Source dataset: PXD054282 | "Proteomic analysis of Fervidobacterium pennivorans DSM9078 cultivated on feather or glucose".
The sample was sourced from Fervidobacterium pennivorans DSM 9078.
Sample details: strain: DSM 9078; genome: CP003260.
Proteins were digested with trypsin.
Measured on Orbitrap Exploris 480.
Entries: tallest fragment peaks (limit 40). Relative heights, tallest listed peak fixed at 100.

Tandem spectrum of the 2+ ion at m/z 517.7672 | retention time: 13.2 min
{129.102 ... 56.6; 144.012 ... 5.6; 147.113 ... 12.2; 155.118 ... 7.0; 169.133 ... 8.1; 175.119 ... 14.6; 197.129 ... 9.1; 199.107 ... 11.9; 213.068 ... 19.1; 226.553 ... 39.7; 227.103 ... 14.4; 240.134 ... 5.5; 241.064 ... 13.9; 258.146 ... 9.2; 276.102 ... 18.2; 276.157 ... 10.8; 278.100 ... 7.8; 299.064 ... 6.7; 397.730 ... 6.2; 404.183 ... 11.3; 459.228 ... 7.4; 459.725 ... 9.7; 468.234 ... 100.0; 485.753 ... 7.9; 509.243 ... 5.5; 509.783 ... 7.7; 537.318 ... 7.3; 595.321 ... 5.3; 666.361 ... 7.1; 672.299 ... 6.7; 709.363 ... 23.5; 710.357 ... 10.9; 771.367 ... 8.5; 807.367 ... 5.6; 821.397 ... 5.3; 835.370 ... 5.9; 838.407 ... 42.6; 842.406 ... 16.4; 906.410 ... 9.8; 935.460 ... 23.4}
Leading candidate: VPENYREK
Confidence in the match: almost certain, 99%
PTMs: none | Chemical formula: C45H71N13O15 | Calculated mass: 1033.5193 Da | Explained intensity: 57% | Bond coverage: 6 of 7 | Precursor neutral mass: 1033.520 Da | Residues the ladder does not order: Y5-R6
Peak labels: 129.102 -> y1-H2O+; 147.113 -> y1+; 169.133 -> a2+; 197.129 -> b2+; 199.107 -> internal PE-CO; 227.103 -> internal PE; 258.146 -> y2-H2O+; 276.157 -> y2+; 459.228 -> y7-H2O++; 459.725 -> y7-NH3++; 468.234 -> y7++; 595.321 -> y4+; 709.363 -> y5+; 838.407 -> y6+; 935.460 -> y7+